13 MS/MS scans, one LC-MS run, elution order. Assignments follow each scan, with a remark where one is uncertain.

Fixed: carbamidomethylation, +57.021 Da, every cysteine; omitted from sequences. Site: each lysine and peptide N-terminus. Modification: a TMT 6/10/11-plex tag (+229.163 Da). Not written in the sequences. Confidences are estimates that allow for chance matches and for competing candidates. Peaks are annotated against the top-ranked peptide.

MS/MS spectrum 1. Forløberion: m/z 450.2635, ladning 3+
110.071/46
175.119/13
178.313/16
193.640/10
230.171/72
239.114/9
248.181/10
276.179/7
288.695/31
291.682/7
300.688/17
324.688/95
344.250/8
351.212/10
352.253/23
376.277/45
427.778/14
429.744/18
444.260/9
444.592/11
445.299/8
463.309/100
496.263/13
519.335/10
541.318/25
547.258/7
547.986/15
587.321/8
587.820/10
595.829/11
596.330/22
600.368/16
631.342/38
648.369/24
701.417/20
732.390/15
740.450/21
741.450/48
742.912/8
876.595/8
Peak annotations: y1 +K at 376.277; y2 +S at 463.309; y3 +H at 600.368; y3++ at 300.688; y4 +T at 701.417; y4++ at 351.212; b1++ +R at 193.640; b3 +FD at 648.369; b3++ at 324.688; y2-H2O at 445.299; y3-H2O++ at 291.682; b3-NH3 at 631.342; b4-NH3 at 732.390; prec-H2O+++ at 444.260; prec-NH3+++ at 444.592; int TH at 239.114; immonium H at 110.071; intact tag at 230.171
Best match: RFDTHSK, probability 0.99

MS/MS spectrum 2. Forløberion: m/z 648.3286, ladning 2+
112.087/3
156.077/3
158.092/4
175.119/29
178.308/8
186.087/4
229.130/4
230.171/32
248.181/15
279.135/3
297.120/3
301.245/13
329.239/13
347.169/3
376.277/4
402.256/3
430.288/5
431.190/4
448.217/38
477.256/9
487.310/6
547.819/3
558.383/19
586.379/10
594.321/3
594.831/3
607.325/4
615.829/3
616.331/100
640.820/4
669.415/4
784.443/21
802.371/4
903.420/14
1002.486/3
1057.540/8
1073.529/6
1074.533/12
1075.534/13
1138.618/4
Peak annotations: y1 +R at 175.119; y3 +GD at 347.169; y4 +T at 448.217; b1 +V at 329.239; b2 +T at 430.288; b3 +G at 487.310; b4 +V at 586.379; y1-NH3 at 158.092; y4-NH3 at 431.190; y8-CH4SO at 802.371; y9-CH4SO at 903.420; b5-CH4SO at 669.415; b6-CH4SO at 784.443; b9-CH4SO at 1057.540; a1 at 301.245; a4 at 558.383; prec-CH4SO++ at 616.331; immonium R-NH3 at 112.087; intact tag at 230.171
Best match: VTGVM[Oxidation]DTGDR, probability 0.99

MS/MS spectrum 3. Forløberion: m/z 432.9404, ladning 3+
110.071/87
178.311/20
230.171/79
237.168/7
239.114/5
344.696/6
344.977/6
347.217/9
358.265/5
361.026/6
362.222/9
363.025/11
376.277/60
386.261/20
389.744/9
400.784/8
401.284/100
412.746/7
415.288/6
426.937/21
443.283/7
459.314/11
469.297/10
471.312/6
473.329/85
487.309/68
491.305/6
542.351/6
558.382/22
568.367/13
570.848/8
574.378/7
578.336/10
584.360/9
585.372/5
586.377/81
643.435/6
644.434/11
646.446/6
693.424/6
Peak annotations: y1 +K at 376.277; y2 +P at 473.329; y2++ at 237.168; y3 +T at 574.378; b2 +GV at 386.261; b3 +T at 487.309; b4 +V at 586.377; b5++ +H at 362.222; b6++ +T at 412.746; y4-H2O at 693.424; y4-H2O++ at 347.217; b3-H2O at 469.297; b4-H2O at 568.367; a2 at 358.265; a3 at 459.314; a4 at 558.382; prec-H2O+++ at 426.937; int HT at 239.114; immonium H at 110.071; intact tag at 230.171
Best match: GVTVHTPK, probability 0.99

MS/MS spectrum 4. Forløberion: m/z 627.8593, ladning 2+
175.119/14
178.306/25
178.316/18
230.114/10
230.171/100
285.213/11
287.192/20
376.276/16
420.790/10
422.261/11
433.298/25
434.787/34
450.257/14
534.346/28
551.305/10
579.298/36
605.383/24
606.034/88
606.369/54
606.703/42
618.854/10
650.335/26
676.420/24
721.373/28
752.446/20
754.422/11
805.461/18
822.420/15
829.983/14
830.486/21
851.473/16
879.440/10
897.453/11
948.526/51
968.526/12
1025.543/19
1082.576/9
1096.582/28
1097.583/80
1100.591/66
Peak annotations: y1 +K at 376.276; y2 +G at 433.298; y3 +T at 534.346; y4 +A at 605.383; y5 +A at 676.420; y6 +E at 805.461; y7 +Y at 968.526; b1 +G at 287.192; b2 +Y at 450.257; b3 +E at 579.298; b4 +A at 650.335; b5 +A at 721.373; b6 +T at 822.420; b7 +G at 879.440; a2 at 422.261; a3 at 551.305; prec-H2O++ at 618.854; int ATG at 230.114; intact tag at 230.171
Best match: GYEAATGK, probability 0.99

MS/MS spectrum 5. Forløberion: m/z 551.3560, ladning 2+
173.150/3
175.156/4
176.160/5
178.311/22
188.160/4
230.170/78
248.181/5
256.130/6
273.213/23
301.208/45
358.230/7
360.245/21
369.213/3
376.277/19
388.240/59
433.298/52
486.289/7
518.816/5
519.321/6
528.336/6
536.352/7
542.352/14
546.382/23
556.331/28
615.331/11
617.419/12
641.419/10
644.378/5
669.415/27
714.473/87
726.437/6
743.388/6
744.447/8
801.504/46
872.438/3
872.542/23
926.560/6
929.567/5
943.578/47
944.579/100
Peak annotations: y1 +K at 376.277; y2 +G at 433.298; y3 +I at 546.382; y4 +A at 617.419; y5 +P at 714.473; y6 +S at 801.504; b1 +A at 301.208; b2 +S at 388.240; b4 +PA at 556.331; b5 +I at 669.415; b6 +G at 726.437; a1 at 273.213; a2 at 360.245; a4 at 528.336; a5 at 641.419; prec-H2O++ at 542.352; int SPA at 256.130; int SPAI at 369.213; intact tag at 230.170
Best match: ASPAIGK, probability 0.99

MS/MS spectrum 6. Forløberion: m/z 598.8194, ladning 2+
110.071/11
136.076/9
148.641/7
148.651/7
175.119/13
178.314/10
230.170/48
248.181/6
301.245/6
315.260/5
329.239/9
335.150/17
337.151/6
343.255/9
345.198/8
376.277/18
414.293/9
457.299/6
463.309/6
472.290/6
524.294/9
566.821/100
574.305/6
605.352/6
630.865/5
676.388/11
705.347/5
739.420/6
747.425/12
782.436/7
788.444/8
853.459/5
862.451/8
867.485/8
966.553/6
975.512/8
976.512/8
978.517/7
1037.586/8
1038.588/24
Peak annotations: y1 +R at 175.119; b1 +D at 345.198; b3 +FL at 605.352; b4 +A at 676.388; b5 +A at 747.425; y7-CH4SO at 788.444; prec-CH4SO++ at 566.821; intact tag at 230.170
Best match: DFLAAM[Oxidation]QR, probability 0.90

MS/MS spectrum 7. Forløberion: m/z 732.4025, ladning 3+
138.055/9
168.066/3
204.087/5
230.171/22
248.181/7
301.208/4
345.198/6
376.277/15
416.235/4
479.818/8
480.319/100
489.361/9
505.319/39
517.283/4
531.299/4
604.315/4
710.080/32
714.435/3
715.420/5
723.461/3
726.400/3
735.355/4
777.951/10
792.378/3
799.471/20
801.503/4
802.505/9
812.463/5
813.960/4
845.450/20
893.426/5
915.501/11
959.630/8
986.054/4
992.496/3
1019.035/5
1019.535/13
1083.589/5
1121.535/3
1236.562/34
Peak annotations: y1 +K at 376.277; y2 +E at 505.319; y4 +PK at 959.630; y4++ at 480.319; b1 +D at 345.198; b2 +A at 416.235; b3 +T at 517.283; b4 +S at 604.315; b5 +M at 735.355; b6 +G at 792.378; b7 +T at 893.426; b8 +V at 992.496; b9 +E at 1121.535; b10 +D at 1236.562; prec-H2O+++ at 726.400; intact tag at 230.171
Best match: DATSMGTVEDPKEK, probability 0.99

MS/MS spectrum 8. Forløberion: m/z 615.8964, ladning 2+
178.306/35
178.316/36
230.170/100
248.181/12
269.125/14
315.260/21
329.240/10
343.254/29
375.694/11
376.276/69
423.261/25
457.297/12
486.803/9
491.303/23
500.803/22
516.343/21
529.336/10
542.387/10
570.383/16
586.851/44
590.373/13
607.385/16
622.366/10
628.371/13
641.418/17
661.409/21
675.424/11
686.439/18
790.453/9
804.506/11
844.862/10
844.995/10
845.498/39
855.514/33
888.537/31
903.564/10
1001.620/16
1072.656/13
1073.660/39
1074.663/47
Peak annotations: y1 +K at 376.276; y2 +D at 491.303; y3 +V at 590.373; y4 +A at 661.409; y6 +NL at 888.537; b1 +I at 343.254; b2 +N at 457.297; b3 +L at 570.383; b4 +A at 641.418; b6 +VD at 855.514; a1 at 315.260; a3 at 542.387; prec-NH3++ at 607.385; intact tag at 230.170
Best match: INLAVDK, probability 0.99

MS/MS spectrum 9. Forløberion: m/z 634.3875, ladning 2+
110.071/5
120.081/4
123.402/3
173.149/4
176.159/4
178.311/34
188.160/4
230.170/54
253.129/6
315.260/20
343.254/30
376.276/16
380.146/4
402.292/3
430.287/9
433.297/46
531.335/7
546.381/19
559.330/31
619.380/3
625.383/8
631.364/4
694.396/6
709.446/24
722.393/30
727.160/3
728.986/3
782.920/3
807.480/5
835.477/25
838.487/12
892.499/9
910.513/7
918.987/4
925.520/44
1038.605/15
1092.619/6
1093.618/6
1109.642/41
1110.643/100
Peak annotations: y1 +K at 376.276; y2 +G at 433.297; y3 +I at 546.381; y4 +Y at 709.446; y5 +E at 838.487; y6 +S at 925.520; b1 +L at 343.254; b2 +S at 430.287; b3 +E at 559.330; b4 +Y at 722.393; b5 +I at 835.477; b6 +G at 892.499; a1 at 315.260; a2 at 402.292; a3 at 531.335; a4 at 694.396; a5 at 807.480; prec-H2O++ at 625.383; int SEY at 380.146; intact tag at 230.170
Best match: LSEYIGK, probability 0.90; or LSEYLGK, probability 0.05

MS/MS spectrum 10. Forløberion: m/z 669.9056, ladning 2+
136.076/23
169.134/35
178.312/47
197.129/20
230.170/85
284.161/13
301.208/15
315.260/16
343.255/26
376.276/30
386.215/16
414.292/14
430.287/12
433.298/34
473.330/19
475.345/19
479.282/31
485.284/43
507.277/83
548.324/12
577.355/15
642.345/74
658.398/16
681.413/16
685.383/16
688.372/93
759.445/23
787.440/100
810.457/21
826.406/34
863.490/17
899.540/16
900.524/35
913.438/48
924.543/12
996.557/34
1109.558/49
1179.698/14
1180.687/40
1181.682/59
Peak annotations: y1 +K at 376.276; y2 +G at 433.298; y4 +TF at 681.413; y5 +E at 810.457; y7 +SV at 996.557; b1 +I at 343.255; b2 +S at 430.287; b4 +VE at 658.398; b5 +T at 759.445; a1 at 315.260; intact tag at 230.170
Best match: ISVETFGK, probability 0.99
Likely interfering peptide: VETEVIPVSPEDVPNR, 3+, precursor 670.36. Ions: y3 at 386.215; y4 at 485.284; b4 at 688.372; b5 at 787.440; y7 at 826.406; b6 at 900.524; y8 at 913.438; y10 at 1109.558

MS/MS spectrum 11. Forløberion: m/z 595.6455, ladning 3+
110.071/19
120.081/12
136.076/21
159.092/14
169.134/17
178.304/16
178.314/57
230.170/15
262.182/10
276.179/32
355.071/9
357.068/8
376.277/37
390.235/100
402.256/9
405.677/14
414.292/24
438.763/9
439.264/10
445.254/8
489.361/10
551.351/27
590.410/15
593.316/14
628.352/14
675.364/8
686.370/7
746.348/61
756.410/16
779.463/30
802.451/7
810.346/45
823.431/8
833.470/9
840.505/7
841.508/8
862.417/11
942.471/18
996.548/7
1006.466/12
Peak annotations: y6 at 810.346; y6++ at 405.677; y8 +PV at 1006.466; b2 +AI at 414.292; b3 +H at 551.351; b3++ at 276.179; b5 +LD at 779.463; b5++ at 390.235; b6++ +P at 438.763; y6-CH4SO at 746.348; y8-CH4SO at 942.471; immonium H at 110.071; immonium F at 120.081; intact tag at 230.170; b6++ 13C at 439.264
Best match: AIHLDPVPFDM[Oxidation]ER, probability 0.90

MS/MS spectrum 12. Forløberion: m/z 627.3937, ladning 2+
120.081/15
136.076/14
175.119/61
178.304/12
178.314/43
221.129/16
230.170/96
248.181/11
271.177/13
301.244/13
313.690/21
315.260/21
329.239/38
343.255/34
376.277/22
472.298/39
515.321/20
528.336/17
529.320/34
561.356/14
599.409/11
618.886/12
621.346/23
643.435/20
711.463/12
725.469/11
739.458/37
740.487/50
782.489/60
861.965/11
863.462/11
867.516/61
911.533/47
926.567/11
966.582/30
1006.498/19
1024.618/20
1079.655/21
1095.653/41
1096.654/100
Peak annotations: y1 +R at 175.119; y6 at 725.469; y7 +G at 782.489; y8 +E at 911.533; b1 +L at 343.255; b2 +E at 472.298; b3 +G at 529.320; b5 +PI at 739.458; b6 +Q at 867.516; b7 +V at 966.582; y2-NH3 at 271.177; a1 at 315.260; a5 at 711.463; prec-NH3++ at 618.886; intact tag at 230.170
Best match: LEGPIQVLR, probability 0.50; or IEGPIQVLR, probability 0.50

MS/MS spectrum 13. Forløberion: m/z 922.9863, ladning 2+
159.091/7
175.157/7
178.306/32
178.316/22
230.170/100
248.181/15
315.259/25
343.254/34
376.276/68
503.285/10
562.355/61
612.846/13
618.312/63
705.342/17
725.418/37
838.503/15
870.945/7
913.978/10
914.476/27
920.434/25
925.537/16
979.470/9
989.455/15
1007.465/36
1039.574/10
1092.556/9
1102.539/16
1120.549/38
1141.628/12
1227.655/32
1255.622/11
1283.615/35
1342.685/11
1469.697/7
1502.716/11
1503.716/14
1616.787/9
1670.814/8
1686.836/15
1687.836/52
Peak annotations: y1 +K at 376.276; y2 +W at 562.355; y3 +Y at 725.418; y4 +L at 838.503; y5 +S at 925.537; y6 +N at 1039.574; y8 +ST at 1227.655; y9 +D at 1342.685; y10 +C at 1502.716; b1 +L at 343.254; b2 +C at 503.285; b3 +D at 618.312; b4 +S at 705.342; b6 +TN at 920.434; b7 +S at 1007.465; b8 +L at 1120.549; b9 +Y at 1283.615; b10 +W at 1469.697; b7-H2O at 989.455; b8-H2O at 1102.539; a1 at 315.259; a7 at 979.470; a8 at 1092.556; a9 at 1255.622; prec-H2O++ at 913.978; prec-NH3++ at 914.476; immonium W at 159.091; intact tag at 230.170; y10 13C at 1503.716
Best match: LCDSTNSLYWK, probability 0.99

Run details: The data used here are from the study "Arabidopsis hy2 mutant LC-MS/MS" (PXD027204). This one is from Arabidopsis thaliana. Experimental condition: strain: Col-4; material: seedlings; genotype: wild type; medium: half-strength Murashige and Skoog, 1% sucrose, agar; fraction: 5. Proteins were digested with trypsin. Instrument and fragmentation method: Orbitrap Fusion Lumos, HCD.